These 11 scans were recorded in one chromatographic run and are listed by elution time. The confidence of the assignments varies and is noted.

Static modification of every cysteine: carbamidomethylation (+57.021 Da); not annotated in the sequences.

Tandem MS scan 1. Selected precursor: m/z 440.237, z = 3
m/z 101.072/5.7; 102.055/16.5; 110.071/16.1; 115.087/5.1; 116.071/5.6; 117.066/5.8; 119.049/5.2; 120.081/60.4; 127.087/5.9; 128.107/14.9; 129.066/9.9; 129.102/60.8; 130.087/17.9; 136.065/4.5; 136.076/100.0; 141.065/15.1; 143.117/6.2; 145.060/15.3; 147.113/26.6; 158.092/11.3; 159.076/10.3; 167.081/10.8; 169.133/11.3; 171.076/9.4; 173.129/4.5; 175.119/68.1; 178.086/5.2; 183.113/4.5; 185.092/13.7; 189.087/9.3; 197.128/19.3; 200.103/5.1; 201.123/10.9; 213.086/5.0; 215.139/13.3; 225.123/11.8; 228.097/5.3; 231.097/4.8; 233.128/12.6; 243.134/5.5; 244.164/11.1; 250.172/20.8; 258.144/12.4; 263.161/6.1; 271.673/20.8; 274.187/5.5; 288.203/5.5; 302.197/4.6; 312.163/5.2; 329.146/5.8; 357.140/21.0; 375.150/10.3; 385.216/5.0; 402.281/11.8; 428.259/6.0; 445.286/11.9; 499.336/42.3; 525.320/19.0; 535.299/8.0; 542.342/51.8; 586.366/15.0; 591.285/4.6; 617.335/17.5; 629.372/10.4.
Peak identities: y1 +R = 175.119 | y3 +VK[Carbamyl] = 445.286 | y4 +P = 542.342 | y4++ = 271.673 | y5 +S = 629.372 | b2 +SG = 145.060 | b4 +TE = 375.150 | y1-NH3 = 158.092 | y3-NH3 = 428.259 | y4-NH3++ = 263.161 | b3-H2O = 228.097 | b4-H2O = 357.140 | a2 = 117.066 | imm E = 102.055
Plausible peptides: {"SGTEITTSPVK[Carbamyl]R": "90%"}
Monoisotopic mass: 1317.6888 Da; Bond coverage: 6 of 11; From protein: Cathepsin propeptide inhibitor domain-containing protein (PTTT1_LOCUS478, A0A8J9SWT6)

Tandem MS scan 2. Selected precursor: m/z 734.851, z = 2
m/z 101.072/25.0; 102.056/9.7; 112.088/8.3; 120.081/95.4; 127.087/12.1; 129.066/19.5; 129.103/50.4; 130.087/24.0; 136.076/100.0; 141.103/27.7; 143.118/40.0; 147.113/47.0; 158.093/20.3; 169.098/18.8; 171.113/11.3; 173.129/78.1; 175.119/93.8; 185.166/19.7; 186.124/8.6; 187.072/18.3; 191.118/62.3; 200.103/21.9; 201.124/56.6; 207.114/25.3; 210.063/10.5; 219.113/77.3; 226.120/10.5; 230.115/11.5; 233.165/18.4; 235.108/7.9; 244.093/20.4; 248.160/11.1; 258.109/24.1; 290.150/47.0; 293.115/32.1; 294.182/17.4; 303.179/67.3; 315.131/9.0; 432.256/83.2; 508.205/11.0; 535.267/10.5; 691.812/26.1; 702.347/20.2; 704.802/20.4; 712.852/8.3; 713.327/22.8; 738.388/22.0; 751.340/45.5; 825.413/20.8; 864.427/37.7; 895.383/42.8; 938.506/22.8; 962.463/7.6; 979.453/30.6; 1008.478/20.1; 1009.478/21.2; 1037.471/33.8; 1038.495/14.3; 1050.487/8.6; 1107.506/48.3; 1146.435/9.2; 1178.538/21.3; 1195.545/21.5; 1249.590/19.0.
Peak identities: y1 +R = 175.119 | y4 +MQT = 535.267 | y6 +SE = 751.340 | y7 +I = 864.427 | y8 +D = 979.453 | y9 +A = 1050.487 | y10 +G = 1107.506 | y11 +A = 1178.538 | y12 +A = 1249.590 | b2 +AF = 219.113 | b3 +A = 290.150 | y1-NH3 = 158.093 | a2 = 191.118 | internal-AAG = 200.103 | internal-GAD = 244.093 | internal-AGAD = 315.131 | imm Q = 101.072 | imm E = 102.056 | imm R-NH3 = 112.088 | imm F = 120.081
Plausible peptides: {"AFAAGADISEMQTR as its M+1 isotope": "99%"}
Monoisotopic mass: 1466.6824 Da; Bond coverage: 9 of 13; From protein: Probable enoyl-CoA hydratase, mitochondrial (PHATRDRAFT_55192, B7GE26)

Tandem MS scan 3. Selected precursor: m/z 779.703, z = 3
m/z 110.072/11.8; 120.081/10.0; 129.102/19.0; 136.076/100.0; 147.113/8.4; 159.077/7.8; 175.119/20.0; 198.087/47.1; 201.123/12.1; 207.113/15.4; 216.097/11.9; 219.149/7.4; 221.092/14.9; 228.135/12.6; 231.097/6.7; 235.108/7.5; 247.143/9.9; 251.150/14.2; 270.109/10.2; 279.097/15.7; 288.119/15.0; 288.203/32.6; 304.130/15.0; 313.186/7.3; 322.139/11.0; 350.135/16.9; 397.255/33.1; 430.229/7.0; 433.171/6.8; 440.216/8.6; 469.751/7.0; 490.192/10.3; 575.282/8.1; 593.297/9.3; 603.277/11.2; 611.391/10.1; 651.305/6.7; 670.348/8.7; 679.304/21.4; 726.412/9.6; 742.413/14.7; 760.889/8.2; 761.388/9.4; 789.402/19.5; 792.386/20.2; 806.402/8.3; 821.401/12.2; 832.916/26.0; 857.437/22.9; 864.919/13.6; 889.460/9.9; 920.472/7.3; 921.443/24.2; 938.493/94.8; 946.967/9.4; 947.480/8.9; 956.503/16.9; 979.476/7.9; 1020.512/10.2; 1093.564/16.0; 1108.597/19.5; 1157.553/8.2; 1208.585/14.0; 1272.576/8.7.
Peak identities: y1 +R = 175.119 | y2 +I = 288.203 | y6 = 806.402 | y7 +D = 921.443 | y8 +V = 1020.512 | y9 +H = 1157.553 | y10 +D = 1272.576 | y14++ = 821.401 | y15++ +S = 864.919 | b3 +GSA = 216.097 | y6-CH4SO = 742.413 | y7-CH4SO = 857.437 | y8-CH4SO = 956.503 | y9-CH4SO = 1093.564 | y10-CH4SO = 1208.585 | y14-CH4SO++ = 789.402 | y15-CH4SO++ = 832.916 | b3-H2O = 198.087 | internal-SAY-H2O = 304.130 | internal-PSK = 313.186 | internal-SAY = 322.139 | internal-AYD = 350.135 | imm H = 110.072 | imm Y = 136.076
Plausible peptides: {"GSAYDLSGPSKDHVDELM[Oxidation]EIR as its M+2 isotope": "99%"}
Monoisotopic mass: 2334.0798 Da; Bond coverage: 10 of 20; From protein: Ammonium transporter (PTTT1_LOCUS10125, A0A8J9X082)

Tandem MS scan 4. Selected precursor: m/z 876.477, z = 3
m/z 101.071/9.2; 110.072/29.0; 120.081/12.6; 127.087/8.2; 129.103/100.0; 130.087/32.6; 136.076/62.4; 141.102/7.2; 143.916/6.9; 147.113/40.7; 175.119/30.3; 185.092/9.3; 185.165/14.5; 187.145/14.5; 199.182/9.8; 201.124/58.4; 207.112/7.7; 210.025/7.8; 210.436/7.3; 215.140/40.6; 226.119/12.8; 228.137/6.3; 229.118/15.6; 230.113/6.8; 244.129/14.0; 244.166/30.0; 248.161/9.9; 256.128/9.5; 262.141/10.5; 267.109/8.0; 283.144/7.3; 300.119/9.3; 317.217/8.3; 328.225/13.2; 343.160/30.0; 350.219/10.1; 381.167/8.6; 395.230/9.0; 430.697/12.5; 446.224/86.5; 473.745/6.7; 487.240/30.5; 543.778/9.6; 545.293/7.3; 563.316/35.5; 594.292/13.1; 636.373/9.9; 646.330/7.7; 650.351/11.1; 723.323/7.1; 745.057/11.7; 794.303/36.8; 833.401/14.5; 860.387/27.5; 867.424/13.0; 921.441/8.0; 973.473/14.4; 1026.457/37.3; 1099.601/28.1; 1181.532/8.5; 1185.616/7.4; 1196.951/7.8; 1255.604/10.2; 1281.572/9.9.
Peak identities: y1 +K = 147.113 | y2 +D = 262.141 | y4 +PS = 446.224 | y5 +V = 545.293 | y6 +T = 646.330 | y11 = 1099.601 | b3 +IVH = 350.219 | b5 +ED = 594.292 | b6 +E = 723.323 | b7 +H = 860.387 | b7++ = 430.697 | b8 +I = 973.473 | b8++ = 487.240 | b9++ +I = 543.778 | b10 +V = 1185.616 | y1-H2O = 129.103 | y1-NH3 = 130.087 | y2-H2O = 244.129 | a2 = 185.165 | internal-PSD = 300.119 | imm H = 110.072
Plausible peptides: {"IVHEDEHIIVVDKPSGVLTVPSDK as its M+1 isotope": "99%"}
Monoisotopic mass: 2625.4014 Da; Bond coverage: 13 of 23; From protein: Pseudouridine synthase RsuA/RluA-like domain-containing protein (PTTT1_LOCUS44103, A0A8J9TBS2)

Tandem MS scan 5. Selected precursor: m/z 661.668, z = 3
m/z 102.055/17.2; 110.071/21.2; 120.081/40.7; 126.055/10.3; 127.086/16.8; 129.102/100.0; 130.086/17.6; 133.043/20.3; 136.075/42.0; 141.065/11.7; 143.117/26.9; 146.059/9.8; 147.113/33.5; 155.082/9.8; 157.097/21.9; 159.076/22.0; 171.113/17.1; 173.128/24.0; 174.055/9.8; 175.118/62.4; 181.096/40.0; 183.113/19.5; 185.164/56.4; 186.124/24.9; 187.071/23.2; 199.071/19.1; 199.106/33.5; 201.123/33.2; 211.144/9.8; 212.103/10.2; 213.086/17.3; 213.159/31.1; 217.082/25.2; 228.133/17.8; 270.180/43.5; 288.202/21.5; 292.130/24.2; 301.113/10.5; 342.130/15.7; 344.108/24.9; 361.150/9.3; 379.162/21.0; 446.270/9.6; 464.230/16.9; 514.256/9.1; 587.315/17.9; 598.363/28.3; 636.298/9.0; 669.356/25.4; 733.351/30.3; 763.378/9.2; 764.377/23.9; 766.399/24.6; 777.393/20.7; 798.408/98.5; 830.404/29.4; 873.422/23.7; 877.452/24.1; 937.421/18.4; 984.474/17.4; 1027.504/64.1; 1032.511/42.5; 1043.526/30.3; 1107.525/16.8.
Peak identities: y1 +K = 147.113 | y6 = 636.298 | y7 +P = 733.351 | y8 +P = 830.404 | y9++ +P = 464.230 | y10 +G = 984.474 | b2 +GE = 187.071 | b3 +N = 301.113 | y1-H2O = 129.102 | y1-NH3 = 130.086 | y2-H2O = 186.124 | y7-CH4SO = 669.356 | a2 = 159.076 | imm E = 102.055
Plausible peptides: {"GENVVSLAVEGPPPPSTM[Oxidation]GK as its M+1 isotope": "90%"}
Monoisotopic mass: 1980.9826 Da; Bond coverage: 8 of 19; From protein: Sm protein B (PTTT1_LOCUS53492, A0A8J9TGD6)

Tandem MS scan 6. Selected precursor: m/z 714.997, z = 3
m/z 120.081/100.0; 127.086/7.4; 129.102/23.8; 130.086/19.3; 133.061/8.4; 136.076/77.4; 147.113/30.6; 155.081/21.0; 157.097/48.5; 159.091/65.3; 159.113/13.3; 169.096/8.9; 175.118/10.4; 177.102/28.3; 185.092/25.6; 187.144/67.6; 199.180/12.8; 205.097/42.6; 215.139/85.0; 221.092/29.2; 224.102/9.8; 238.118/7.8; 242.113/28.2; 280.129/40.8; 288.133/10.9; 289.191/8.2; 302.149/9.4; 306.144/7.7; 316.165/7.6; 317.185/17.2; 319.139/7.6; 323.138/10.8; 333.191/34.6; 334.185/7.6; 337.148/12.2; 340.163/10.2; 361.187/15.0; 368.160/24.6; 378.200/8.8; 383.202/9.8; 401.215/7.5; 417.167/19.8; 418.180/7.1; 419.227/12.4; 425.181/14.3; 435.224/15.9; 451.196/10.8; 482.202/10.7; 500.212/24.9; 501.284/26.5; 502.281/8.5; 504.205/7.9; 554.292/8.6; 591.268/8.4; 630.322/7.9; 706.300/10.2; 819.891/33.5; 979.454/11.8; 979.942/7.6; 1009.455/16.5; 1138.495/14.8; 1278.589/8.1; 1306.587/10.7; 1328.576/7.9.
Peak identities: y1 +K = 147.113 | y2 +W = 333.191 | y4 +PA = 501.284 | y5 +E = 630.322 | y14++ = 819.891 | y17++ +GFD = 979.454 | b2 +SP = 185.092 | b3 +G = 242.113 | b5 +FD = 504.205 | y1-H2O = 129.102 | y1-NH3 = 130.086 | y2-NH3 = 316.165 | b3-H2O = 224.102 | a2 = 157.097 | internal-PGF = 302.149 | internal-PER = 383.202 | imm F = 120.081 | imm W = 159.091
Plausible peptides: {"SPGFDPERPGLDEDEPAWK as its M+1 isotope": "90%"}
Monoisotopic mass: 2140.9702 Da; Bond coverage: 7 of 18; From protein: Ribosomal protein/NADH dehydrogenase domain-containing protein (PHATRDRAFT_44596, B7FUM1)

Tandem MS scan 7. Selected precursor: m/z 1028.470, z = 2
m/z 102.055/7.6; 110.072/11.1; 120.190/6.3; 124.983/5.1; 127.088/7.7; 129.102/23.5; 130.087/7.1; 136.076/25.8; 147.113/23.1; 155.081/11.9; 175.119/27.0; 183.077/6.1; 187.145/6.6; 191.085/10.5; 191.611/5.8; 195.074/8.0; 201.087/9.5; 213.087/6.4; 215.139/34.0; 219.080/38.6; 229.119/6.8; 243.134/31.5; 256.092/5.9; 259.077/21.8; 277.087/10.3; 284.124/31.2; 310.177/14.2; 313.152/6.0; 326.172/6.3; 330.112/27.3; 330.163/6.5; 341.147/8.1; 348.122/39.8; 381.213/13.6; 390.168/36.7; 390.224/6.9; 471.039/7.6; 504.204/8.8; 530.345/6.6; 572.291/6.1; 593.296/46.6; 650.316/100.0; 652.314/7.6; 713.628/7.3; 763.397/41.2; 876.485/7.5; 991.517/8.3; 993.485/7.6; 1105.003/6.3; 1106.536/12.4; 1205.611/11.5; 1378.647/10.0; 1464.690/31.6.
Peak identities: y1 +K = 147.113 | y2 +Y = 310.177 | y3 +A = 381.213 | y5 +PD = 593.296 | y6 +G = 650.316 | y7 +L = 763.397 | y8 +L = 876.485 | y9 +D = 991.517 | y10 +D = 1106.536 | y11 +V = 1205.611 | y14 +SGD = 1464.690 | b2 +IE = 243.134 | b3 +M[Oxidation] = 390.168 | y1-H2O = 129.102 | y1-NH3 = 130.087 | y12-NH3++ = 652.314 | b3-CH4SO = 326.172 | a2 = 215.139 | internal-GP-CO = 127.088 | internal-GP = 155.081 | internal-AE-H2O = 183.077 | internal-M[Oxidation]A-CO = 191.085 | internal-AE = 201.087 | internal-PD = 213.087 | internal-M[Oxidation]A = 219.080 | internal-DL = 229.119 | internal-EM[Oxidation]-H2O = 259.077 | internal-EM[Oxidation] = 277.087 | internal-PDA = 284.124 | internal-EM[Oxidation]A-H2O = 330.112 | internal-GPDA = 341.147 | internal-EM[Oxidation]A = 348.122 | imm E = 102.055 | imm Y = 136.076
Plausible peptides: {"IEM[Oxidation]AESGDVDDLLGPDAYK as its M+2 isotope": "99%"}
Monoisotopic mass: 2052.9198 Da; Bond coverage: 13 of 18; From protein: Glycine cleavage system H protein (GDCH, B7FST3)

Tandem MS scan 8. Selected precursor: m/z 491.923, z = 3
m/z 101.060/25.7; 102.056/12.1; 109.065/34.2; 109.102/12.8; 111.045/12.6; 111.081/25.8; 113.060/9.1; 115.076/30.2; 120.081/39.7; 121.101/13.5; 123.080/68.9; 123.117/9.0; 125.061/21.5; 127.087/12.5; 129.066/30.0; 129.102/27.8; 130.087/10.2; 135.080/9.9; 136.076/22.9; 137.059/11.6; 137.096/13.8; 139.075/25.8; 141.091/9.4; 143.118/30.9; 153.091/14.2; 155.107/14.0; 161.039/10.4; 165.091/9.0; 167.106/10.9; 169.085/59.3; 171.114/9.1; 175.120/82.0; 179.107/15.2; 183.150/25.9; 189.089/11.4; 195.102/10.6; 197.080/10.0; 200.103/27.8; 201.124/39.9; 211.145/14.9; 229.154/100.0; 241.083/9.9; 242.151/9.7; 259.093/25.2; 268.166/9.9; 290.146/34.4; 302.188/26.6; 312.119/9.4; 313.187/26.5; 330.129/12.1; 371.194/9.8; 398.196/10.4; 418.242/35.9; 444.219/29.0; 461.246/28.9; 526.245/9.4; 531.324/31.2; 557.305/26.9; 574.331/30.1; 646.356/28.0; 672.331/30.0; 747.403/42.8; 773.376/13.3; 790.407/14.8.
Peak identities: y1 +R = 175.120 | y2 +D = 290.146 | y3 +K[Carbamyl] = 461.246 | y4 +L = 574.331 | y6 +TD = 790.407 | b2 +AG = 129.066 | b3 +I = 242.151 | b4 +E = 371.194 | y3-NH3 = 444.219 | y4-NH3 = 557.305 | y5-NH3 = 672.331 | y6-NH3 = 773.376 | internal-EEA-H2O = 312.119 | internal-EEA = 330.129 | imm E = 102.056
Plausible peptides: {"AGIEEAITDLK[Carbamyl]DR": "85%"}
Monoisotopic mass: 1472.7471 Da; Bond coverage: 8 of 12; From protein: Histone linker H1 (H1, B7FX66)

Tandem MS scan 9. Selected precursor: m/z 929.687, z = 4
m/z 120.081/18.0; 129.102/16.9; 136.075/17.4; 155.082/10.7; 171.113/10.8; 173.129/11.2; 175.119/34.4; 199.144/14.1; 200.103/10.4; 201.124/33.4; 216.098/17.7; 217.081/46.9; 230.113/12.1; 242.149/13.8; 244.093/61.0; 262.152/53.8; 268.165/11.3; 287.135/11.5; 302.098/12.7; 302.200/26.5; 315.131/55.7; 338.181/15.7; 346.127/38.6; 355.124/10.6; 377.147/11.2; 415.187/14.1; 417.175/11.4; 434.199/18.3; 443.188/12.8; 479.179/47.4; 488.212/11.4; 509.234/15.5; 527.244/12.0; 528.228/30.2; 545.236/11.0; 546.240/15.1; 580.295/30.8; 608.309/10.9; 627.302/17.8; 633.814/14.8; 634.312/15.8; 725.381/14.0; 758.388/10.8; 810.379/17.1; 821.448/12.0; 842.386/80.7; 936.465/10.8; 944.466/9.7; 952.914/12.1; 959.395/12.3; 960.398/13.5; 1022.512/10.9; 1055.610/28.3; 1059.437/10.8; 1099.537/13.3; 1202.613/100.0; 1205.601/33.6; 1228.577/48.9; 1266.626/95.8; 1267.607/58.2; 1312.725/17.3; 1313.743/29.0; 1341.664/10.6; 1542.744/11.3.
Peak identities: y4 = 479.179 | y8 = 959.395 | y16++ = 842.386 | b2 +SE = 217.081 | b3 +E = 346.127 | b5 +VT = 546.240 | b7 +VL = 758.388 | b5-H2O = 528.228 | b6-H2O = 627.302 | y8 iso1 = 960.398
Plausible peptides: {"SEEVTVLEAETDAANASQAIPPSSGTVVTNQHPSEM[Oxidation] as its M+3 isotope": "55%"}

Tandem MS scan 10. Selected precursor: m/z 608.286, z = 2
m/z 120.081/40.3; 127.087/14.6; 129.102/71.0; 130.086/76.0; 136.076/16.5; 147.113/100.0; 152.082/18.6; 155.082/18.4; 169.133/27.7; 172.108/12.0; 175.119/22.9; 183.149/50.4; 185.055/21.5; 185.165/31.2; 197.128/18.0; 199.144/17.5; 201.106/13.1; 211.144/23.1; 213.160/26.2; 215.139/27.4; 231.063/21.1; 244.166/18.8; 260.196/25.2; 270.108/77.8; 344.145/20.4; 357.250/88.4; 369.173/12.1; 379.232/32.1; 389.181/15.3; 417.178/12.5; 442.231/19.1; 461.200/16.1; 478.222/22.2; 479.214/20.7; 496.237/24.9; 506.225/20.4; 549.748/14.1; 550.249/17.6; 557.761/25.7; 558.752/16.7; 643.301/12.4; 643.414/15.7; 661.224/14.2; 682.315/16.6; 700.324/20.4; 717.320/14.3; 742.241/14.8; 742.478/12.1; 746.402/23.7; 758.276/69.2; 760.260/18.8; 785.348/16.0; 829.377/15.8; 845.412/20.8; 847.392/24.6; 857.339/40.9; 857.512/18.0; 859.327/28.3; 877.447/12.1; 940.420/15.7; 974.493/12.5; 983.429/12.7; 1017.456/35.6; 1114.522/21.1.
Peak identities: y1 +K = 147.113 | y2 +L = 260.196 | y3 +P = 357.250 | y4 +D[Cation:Al] = 496.237 | y5 +F = 643.301 | y6 +G = 700.324 | y7 +F = 847.392 | y10++ +PGD = 558.752 | b2 +VP = 197.128 | b4 +GD = 369.173 | b8 = 859.327 | y1-H2O = 129.102 | y1-NH3 = 130.086 | y4-H2O = 478.222 | y4-NH3 = 479.214 | y6-H2O = 682.315 | y7-H2O = 829.377 | y10-H2O++ = 549.748 | a2 = 169.133 | internal-PGD = 270.108 | internal-PGDF = 417.178 | imm F = 120.081 | y10-H2O++ iso1 = 550.249
Plausible peptides: {"VPGDFGFDPLK and an aluminium ion in place of three protons (+23.958 Da), position not fixed by the fragments": "90%"}
From protein: Uncharacterized protein (PTTT1_LOCUS15981, A0A8J9SJA6)

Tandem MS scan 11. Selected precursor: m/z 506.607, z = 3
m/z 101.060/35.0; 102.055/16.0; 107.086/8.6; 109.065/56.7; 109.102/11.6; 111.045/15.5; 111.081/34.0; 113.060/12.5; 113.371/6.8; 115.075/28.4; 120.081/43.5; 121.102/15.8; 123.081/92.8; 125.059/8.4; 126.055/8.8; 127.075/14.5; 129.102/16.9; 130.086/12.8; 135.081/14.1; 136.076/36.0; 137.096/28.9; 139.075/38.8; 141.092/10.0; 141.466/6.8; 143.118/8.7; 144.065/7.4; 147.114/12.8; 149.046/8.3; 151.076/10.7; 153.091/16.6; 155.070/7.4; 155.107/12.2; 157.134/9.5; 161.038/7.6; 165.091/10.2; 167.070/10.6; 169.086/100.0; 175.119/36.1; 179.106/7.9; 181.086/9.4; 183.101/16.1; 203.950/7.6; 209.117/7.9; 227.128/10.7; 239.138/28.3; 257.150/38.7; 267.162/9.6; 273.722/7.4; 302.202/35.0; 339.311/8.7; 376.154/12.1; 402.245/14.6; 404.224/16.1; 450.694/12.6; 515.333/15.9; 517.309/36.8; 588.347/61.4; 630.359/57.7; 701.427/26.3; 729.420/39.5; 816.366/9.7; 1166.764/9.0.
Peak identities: y1 +R = 175.119 | y3 +QT = 404.224 | y4 +I = 517.309 | y5 +A = 588.347 | y6 +L = 701.427 | b3 +M[Oxidation]ID = 376.154 | b7 = 816.366 | imm E = 102.055
Plausible peptides: {"M[Oxidation]IDPETLLAIQTR as its M+1 isotope": "90%"}
Monoisotopic mass: 1515.7967 Da; Bond coverage: 6 of 12; From protein: Uncharacterized protein (PTTT1_LOCUS3885, A0A8J9RZK1)

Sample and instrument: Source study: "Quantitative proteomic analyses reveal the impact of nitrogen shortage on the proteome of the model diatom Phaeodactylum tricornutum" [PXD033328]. The sample was sourced from Phaeodactylum tricornutum. Sample conditions: strain: Pt1 CCMP2561; material: cells; time: 7 days. Digestion was done with trypsin. The instrument was Q Exactive HF, and the fragmentation method was HCD.